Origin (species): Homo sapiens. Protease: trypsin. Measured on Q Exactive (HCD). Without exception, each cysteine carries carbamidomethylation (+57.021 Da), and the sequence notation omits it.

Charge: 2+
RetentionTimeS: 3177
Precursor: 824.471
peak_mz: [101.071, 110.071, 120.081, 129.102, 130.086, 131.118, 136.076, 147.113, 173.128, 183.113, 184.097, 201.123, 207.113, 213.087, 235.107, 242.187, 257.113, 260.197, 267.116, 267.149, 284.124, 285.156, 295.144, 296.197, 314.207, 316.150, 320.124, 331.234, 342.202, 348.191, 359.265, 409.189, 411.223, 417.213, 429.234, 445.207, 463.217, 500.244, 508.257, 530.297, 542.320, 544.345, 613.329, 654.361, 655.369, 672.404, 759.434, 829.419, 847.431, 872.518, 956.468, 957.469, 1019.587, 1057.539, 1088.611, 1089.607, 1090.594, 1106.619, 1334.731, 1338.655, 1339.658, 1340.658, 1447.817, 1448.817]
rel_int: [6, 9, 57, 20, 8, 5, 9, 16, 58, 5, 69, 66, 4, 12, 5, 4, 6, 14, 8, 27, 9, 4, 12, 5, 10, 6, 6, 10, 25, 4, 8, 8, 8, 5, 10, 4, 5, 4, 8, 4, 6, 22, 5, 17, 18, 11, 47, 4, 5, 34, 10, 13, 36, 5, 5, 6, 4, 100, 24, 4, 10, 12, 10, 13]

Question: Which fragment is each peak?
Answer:
y1 +K: 147.113
y2 +L: 260.197
y3 +V: 359.265
y5 +GQ: 544.345
y6 +Q: 672.404
y7 +S: 759.434
y8 +L: 872.518
y9 +F: 1019.587
y10 +S: 1106.619
y11 +K(succ): 1334.731
y12 +L: 1447.817
b2 +TV: 201.123
b3 +L: 314.207
b4 +K(succ): 542.320
y1-H2O: 129.102
y1-NH3: 130.086
y2-H2O: 242.187
y10-H2O: 1088.611
b2-H2O: 183.113
b3-H2O: 296.197
a2: 173.128
internal SF-CO: 207.113
internal SF: 235.107
internal GQV: 285.156
internal K(succ)S: 316.150
internal LK(succ): 342.202
internal SFL: 348.191
internal LK(succ)S-H2O: 411.223
internal LK(succ)S: 429.234
internal K(succ)SF-H2O: 445.207
internal K(succ)SF: 463.217
immonium Q: 101.071
immonium F: 120.081
y10-H2O 13C: 1089.607
y12 13C: 1448.817

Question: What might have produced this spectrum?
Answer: TVLK(succ)SFLSQGQVLK
Match confidence: 90%

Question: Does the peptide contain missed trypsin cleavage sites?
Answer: Missed cleavages: none.

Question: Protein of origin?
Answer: ATP synthase peripheral stalk subunit OSCP, mitochondrial (ATP5PO, P48047), residues 159 to 172.